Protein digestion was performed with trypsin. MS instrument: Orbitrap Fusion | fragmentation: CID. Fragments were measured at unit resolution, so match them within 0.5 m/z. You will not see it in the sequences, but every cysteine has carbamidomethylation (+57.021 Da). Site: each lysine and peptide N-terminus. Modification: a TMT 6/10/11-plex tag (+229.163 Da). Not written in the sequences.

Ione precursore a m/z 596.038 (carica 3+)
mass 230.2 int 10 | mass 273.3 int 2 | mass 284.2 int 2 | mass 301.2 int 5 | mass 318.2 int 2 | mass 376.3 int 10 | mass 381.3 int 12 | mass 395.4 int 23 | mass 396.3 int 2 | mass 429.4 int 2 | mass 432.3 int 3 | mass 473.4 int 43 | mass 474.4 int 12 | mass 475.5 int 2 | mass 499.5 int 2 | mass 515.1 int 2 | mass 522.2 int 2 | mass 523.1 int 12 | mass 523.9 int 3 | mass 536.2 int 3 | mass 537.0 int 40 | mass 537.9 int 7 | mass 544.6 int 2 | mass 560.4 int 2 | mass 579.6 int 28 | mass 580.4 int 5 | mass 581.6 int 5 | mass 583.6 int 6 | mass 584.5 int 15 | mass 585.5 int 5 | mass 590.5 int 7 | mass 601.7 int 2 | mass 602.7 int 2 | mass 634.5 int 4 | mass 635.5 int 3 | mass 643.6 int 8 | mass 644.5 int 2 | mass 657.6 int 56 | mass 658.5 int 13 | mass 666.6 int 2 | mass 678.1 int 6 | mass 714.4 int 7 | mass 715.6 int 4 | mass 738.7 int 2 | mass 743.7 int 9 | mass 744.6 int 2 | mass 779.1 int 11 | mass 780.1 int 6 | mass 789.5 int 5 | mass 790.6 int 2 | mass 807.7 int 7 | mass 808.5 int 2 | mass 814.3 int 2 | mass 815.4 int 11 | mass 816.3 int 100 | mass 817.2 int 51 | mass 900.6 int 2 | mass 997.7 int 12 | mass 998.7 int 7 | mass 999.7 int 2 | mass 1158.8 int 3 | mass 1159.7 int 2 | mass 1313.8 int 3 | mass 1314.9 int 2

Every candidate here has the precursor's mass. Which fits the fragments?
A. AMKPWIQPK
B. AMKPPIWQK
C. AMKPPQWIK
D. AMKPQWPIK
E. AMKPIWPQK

A.

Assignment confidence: 0.99
Matched peaks: 301.2 b1, 376.3 y1, 395.4 b3++, 432.3 b2, 473.4 y2, 474.4 y2 isotope, 499.5 y6++, 537.0 b5++, 583.6 y3-H2O, 584.5 b6-H2O++ or y3-NH3, 657.6 b7++, 678.1 y7++, 714.4 y4, 715.6 y4 isotope, 743.7 y8++, 789.5 b3, 790.6 b3 isotope, 900.6 y5, 997.7 y6, 998.7 y6 isotope, 1313.8 b7, 1314.9 b7 isotope